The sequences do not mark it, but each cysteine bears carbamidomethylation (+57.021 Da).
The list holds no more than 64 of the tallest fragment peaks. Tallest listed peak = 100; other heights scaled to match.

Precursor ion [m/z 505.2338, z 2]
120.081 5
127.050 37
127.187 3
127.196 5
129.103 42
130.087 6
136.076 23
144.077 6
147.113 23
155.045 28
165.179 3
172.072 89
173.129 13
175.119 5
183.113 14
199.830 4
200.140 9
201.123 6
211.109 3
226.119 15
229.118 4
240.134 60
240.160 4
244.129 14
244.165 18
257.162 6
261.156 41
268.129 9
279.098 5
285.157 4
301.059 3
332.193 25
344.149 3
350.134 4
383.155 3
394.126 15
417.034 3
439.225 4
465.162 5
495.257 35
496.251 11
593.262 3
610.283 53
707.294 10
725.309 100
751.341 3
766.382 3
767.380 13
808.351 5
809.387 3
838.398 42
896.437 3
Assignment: GNIDDYANK
Probability correct: 0.99
Theoretical neutral mass: 1008.4512 Da
Precursor mass error: +1.8 ppm
Matched intensity: 71%
Backbone bonds with an ion: 7 of 8
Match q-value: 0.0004
Assignments:
120.081 5 ?
127.050 37 ?
127.187 3 ?
127.196 5 ?
129.103 42 y1-H2O
130.087 6 y1-NH3
136.076 23 Y immonium
144.077 6 a2
147.113 23 y1
155.045 28 b2-NH3
165.179 3 ?
172.072 89 b2
173.129 13 ?
175.119 5 ?
183.113 14 ?
199.830 4 ?
200.140 9 ?
201.123 6 internal ID-CO
211.109 3 ?
226.119 15 ?
229.118 4 internal ID
240.134 60 ?
240.160 4 ?
244.129 14 y2-NH3
244.165 18 ?
257.162 6 a3
261.156 41 y2
268.129 9 b3-NH3
279.098 5 internal DY
285.157 4 b3
301.059 3 ?
332.193 25 y3
344.149 3 ?
350.134 4 internal DYA
383.155 3 b4-NH3
394.126 15 internal DDY
417.034 3 ?
439.225 4 ?
465.162 5 internal DDYA
495.257 35 y4
496.251 11 ?
593.262 3 y5-NH3
610.283 53 y5
707.294 10 y6-H2O
725.309 100 y6
751.341 3 ?
766.382 3 ?
767.380 13 ?
808.351 5 ?
809.387 3 ?
838.398 42 y7
896.437 3 ?

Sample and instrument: Protein digestion was performed with trypsin. MS2 fragmentation method: HCD.